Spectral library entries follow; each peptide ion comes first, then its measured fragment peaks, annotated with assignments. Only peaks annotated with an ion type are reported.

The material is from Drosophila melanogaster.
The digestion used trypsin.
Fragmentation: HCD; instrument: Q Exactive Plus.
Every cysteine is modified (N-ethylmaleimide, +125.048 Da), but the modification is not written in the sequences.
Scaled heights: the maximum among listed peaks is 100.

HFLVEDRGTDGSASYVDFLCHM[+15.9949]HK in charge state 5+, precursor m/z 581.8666
```text
mz = 257.140 | relInt = 19 | ann = a2
mz = 285.135 | relInt = 41 | ann = b2
mz = 380.209 | relInt = 12 | ann = b3-H2O
mz = 398.219 | relInt = 14 | ann = b3
mz = 497.288 | relInt = 8 | ann = b4
mz = 528.739 | relInt = 22 | ann = y7(2+)
mz = 554.260 | relInt = 8 | ann = y8-CH4SO(2+)
mz = 578.265 | relInt = 13 | ann = p-H2O(5+)
mz = 585.781 | relInt = 15 | ann = b10(2+)
mz = 586.252 | relInt = 37 | ann = y8(2+)
mz = 603.792 | relInt = 15 | ann = y9-CH4SO(2+)
mz = 614.289 | relInt = 27 | ann = b11(2+)
mz = 614.793 | relInt = 32 | ann = b11(2+) M+1
mz = 635.790 | relInt = 100 | ann = y9(2+)
mz = 648.802 | relInt = 82 | ann = b12-H2O(2+)
mz = 657.808 | relInt = 51 | ann = b12(2+)
mz = 684.321 | relInt = 14 | ann = b13-H2O(2+)
mz = 693.326 | relInt = 33 | ann = b13(2+)
mz = 717.321 | relInt = 37 | ann = y10(2+)
mz = 727.836 | relInt = 39 | ann = b14-H2O(2+)
mz = 732.325 | relInt = 8 | ann = y5-CH4SO
mz = 736.844 | relInt = 27 | ann = b14(2+)
mz = 760.838 | relInt = 56 | ann = y11(2+)
mz = 796.326 | relInt = 14 | ann = y5
mz = 1107.508 | relInt = 9 | ann = y8-CH4SO
mz = 1171.507 | relInt = 9 | ann = y8
```
How sure: secure, 99%

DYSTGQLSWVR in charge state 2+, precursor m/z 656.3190
```text
mz = 101.072 | relInt = 18 | ann = Q immonium
mz = 112.087 | relInt = 9 | ann = R-NH3 immonium
mz = 136.076 | relInt = 100 | ann = Y immonium
mz = 175.119 | relInt = 73 | ann = y1
mz = 251.103 | relInt = 66 | ann = a2
mz = 279.098 | relInt = 25 | ann = b2
mz = 547.299 | relInt = 21 | ann = y4
mz = 660.385 | relInt = 13 | ann = y5
mz = 788.443 | relInt = 11 | ann = y6
mz = 845.465 | relInt = 36 | ann = y7
mz = 929.490 | relInt = 12 | ann = y8-NH3
mz = 946.510 | relInt = 21 | ann = y8
mz = 1033.544 | relInt = 36 | ann = y9
```
How sure: secure, 99%

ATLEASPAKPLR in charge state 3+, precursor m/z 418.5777
```text
mz = 102.055 | relInt = 29 | ann = E immonium
mz = 112.087 | relInt = 7 | ann = R-NH3 immonium
mz = 145.097 | relInt = 67 | ann = a2
mz = 155.082 | relInt = 11 | ann = b2-H2O
mz = 157.109 | relInt = 9 | ann = y1-H2O
mz = 173.092 | relInt = 42 | ann = b2
mz = 175.119 | relInt = 54 | ann = y1
mz = 268.165 | relInt = 15 | ann = b3-H2O
mz = 314.171 | relInt = 13 | ann = internal LEA
mz = 332.711 | relInt = 34 | ann = y6-NH3(2+)
mz = 341.224 | relInt = 72 | ann = y6(2+)
mz = 344.184 | relInt = 7 | ann = internal TLE
mz = 361.217 | relInt = 16 | ann = y10(3+)
mz = 384.740 | relInt = 43 | ann = y7(2+)
mz = 385.258 | relInt = 25 | ann = y3
mz = 420.259 | relInt = 60 | ann = y8(2+)
mz = 475.775 | relInt = 46 | ann = y9-H2O(2+)
mz = 484.780 | relInt = 98 | ann = y9(2+)
mz = 513.351 | relInt = 12 | ann = y4
mz = 541.322 | relInt = 100 | ann = y10(2+)
mz = 584.388 | relInt = 12 | ann = y5
mz = 591.844 | relInt = 11 | ann = y11(2+)
mz = 664.414 | relInt = 11 | ann = y6-NH3
mz = 681.442 | relInt = 54 | ann = y6
mz = 768.472 | relInt = 20 | ann = y7
mz = 839.511 | relInt = 31 | ann = y8
mz = 968.549 | relInt = 10 | ann = y9
```
How sure: secure, 99%

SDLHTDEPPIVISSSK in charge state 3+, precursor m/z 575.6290
```text
mz = 129.103 | relInt = 51 | ann = y1-H2O
mz = 130.086 | relInt = 15 | ann = y1-NH3
mz = 147.113 | relInt = 22 | ann = y1
mz = 173.129 | relInt = 6 | ann = internal IS-CO
mz = 175.071 | relInt = 5 | ann = a2
mz = 183.113 | relInt = 6 | ann = internal IS-H2O
mz = 183.149 | relInt = 11 | ann = internal PI-CO
mz = 185.165 | relInt = 26 | ann = internal IV-CO
mz = 201.124 | relInt = 9 | ann = internal IS
mz = 203.066 | relInt = 9 | ann = b2
mz = 211.144 | relInt = 11 | ann = internal PI
mz = 213.160 | relInt = 14 | ann = internal IV
mz = 216.135 | relInt = 6 | ann = y2-H2O
mz = 217.082 | relInt = 5 | ann = internal TD
mz = 223.155 | relInt = 10 | ann = internal LH-CO
mz = 227.103 | relInt = 19 | ann = internal EP
mz = 234.145 | relInt = 17 | ann = y2
mz = 245.077 | relInt = 6 | ann = internal DE
mz = 251.150 | relInt = 14 | ann = internal LH
mz = 310.213 | relInt = 6 | ann = internal PIV
mz = 321.177 | relInt = 14 | ann = y3
mz = 390.200 | relInt = 6 | ann = y4-H2O
mz = 399.667 | relInt = 7 | ann = b7(2+)
mz = 408.209 | relInt = 57 | ann = y4
mz = 415.753 | relInt = 20 | ann = y8(2+)
mz = 439.188 | relInt = 20 | ann = b8-H2O(2+)
mz = 448.193 | relInt = 79 | ann = b8(2+)
mz = 453.209 | relInt = 11 | ann = b4
mz = 464.280 | relInt = 53 | ann = y9(2+)
mz = 487.716 | relInt = 6 | ann = b9-H2O(2+)
mz = 496.720 | relInt = 51 | ann = b9(2+)
mz = 521.293 | relInt = 63 | ann = y5
mz = 553.265 | relInt = 6 | ann = b10(2+)
mz = 554.256 | relInt = 9 | ann = b5
mz = 577.311 | relInt = 27 | ann = y11-H2O(2+)
mz = 620.362 | relInt = 100 | ann = y6
mz = 651.272 | relInt = 6 | ann = b6-H2O
mz = 669.285 | relInt = 22 | ann = b6
mz = 733.446 | relInt = 33 | ann = y7
mz = 770.333 | relInt = 6 | ann = a7
mz = 780.315 | relInt = 17 | ann = b7-H2O
mz = 798.327 | relInt = 85 | ann = b7
mz = 830.498 | relInt = 61 | ann = y8
mz = 895.379 | relInt = 30 | ann = b8
mz = 927.550 | relInt = 6 | ann = y9
mz = 1105.519 | relInt = 15 | ann = b10
```
How sure: secure, 99%